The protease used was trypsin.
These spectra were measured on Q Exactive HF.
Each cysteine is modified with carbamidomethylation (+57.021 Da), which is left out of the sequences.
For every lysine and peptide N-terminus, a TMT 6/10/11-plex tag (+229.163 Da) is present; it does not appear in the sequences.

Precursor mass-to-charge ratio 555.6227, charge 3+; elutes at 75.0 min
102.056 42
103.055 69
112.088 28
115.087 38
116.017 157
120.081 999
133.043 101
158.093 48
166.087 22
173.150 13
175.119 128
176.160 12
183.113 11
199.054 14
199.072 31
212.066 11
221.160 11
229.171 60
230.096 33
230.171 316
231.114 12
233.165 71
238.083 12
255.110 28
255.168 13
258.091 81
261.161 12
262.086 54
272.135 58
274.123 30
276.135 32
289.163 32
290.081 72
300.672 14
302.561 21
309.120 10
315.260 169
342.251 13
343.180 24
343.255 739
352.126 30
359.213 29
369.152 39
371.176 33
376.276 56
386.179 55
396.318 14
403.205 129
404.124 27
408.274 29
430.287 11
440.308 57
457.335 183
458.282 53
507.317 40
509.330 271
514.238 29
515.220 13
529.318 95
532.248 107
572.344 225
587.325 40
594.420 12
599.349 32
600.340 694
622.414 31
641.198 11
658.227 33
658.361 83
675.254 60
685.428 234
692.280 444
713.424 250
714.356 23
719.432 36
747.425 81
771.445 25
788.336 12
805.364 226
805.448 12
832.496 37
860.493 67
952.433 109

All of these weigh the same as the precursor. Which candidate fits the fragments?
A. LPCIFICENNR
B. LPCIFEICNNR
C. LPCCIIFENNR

A = LPCIFICENNR.

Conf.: very strong, 99%
Ion assignments: 102.056 (imm E), 112.088 (imm R-NH3), 120.081 (imm F), 133.043 (imm C(cam)), 158.093 (y1-NH3), 175.119 (y1), 230.096 (int PC-CO), 230.171 (tag ion), 233.165 (int IF-CO), 258.091 (int PC), 261.161 (int IF), 262.086 (int CE-CO), 272.135 (y2-NH3), 274.123 (int CI), 289.163 (y2), 290.081 (int CE), 315.260 (a1), 343.255 (b1), 371.176 (int PCI), 386.179 (y3-NH3), 403.205 (y3), 404.124 (int CEN), 440.308 (b2), 514.238 (y4-H2O), 515.220 (y4-NH3), 532.248 (y4), 572.344 (a3), 600.340 (b3), 675.254 (y5-NH3), 685.428 (a4), 692.280 (y5), 713.424 (b4), 788.336 (y6-NH3), 805.364 (y6), 832.496 (a5), 860.493 (b5), 952.433 (y7)